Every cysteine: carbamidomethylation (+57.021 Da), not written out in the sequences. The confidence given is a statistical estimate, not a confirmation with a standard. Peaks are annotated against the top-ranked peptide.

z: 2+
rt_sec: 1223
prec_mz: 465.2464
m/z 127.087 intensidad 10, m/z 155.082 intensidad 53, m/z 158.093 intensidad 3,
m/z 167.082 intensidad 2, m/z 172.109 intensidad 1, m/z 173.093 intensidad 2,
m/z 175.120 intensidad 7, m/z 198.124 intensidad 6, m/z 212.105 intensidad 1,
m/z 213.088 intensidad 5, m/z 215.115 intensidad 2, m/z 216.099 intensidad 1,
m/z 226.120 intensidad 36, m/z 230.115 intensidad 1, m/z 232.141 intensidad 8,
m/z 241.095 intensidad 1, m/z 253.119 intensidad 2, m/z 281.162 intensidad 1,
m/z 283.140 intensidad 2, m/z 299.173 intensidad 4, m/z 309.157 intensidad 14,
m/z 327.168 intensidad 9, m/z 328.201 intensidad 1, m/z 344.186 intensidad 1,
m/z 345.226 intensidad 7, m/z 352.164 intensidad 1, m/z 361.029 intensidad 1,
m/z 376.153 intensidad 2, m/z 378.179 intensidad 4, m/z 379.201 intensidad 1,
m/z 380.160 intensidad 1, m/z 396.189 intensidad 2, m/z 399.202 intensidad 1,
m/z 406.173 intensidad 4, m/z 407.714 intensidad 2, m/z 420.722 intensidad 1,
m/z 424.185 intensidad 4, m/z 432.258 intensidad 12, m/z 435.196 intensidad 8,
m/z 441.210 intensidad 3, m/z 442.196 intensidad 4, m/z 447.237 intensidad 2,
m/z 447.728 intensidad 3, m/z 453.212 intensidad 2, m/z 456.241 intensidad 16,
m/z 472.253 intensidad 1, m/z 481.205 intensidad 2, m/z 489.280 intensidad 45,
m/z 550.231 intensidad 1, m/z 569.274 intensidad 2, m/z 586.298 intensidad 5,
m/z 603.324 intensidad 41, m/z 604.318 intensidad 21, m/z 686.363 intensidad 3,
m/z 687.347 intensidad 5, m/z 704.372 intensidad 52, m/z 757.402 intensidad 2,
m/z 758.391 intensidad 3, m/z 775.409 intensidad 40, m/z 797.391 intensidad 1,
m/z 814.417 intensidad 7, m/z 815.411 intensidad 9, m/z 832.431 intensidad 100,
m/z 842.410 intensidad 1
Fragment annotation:
- a2, 127.09
- b2, 155.08
- y1-NH3, 158.09
- internal AT, 173.09
- y1, 175.12
- a3, 198.12
- internal GAT-H2O, 212.11
- y2-NH3, 215.12
- internal TN, 216.10
- b3, 226.12
- internal GAT, 230.12
- y2, 232.14
- a4, 299.17
- b4-H2O, 309.16
- b4, 327.17
- y3-NH3, 328.20
- y3, 345.23
- y8-H2O++, 379.20
- y9-H2O++, 407.71
- b5-NH3, 424.19
- y4, 432.26
- b5, 441.21
- p-H2O++, 456.24
- y5-NH3, 472.25
- b6-NH3, 481.21
- y5, 489.28
- y6-NH3, 586.30
- y6, 603.32
- y7-H2O, 686.36
- y7-NH3, 687.35
- y7, 704.37
- y8-H2O, 757.40
- y8, 775.41
- y9-H2O, 814.42
- y9-NH3, 815.41
- y9, 832.43
Ranked matches:
- PGATNGSLGR	99%
Elemental formula: C37H64N14O14 | Theoretical neutral mass: 928.4726 Da | Error: +6.0 ppm | Intensity explained: 86% | Bond coverage: 9 of 9 | Organism: Homo sapiens | Measured neutral mass: 928.478 Da

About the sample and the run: Derived from Homo sapiens. MS2 fragmentation method: HCD.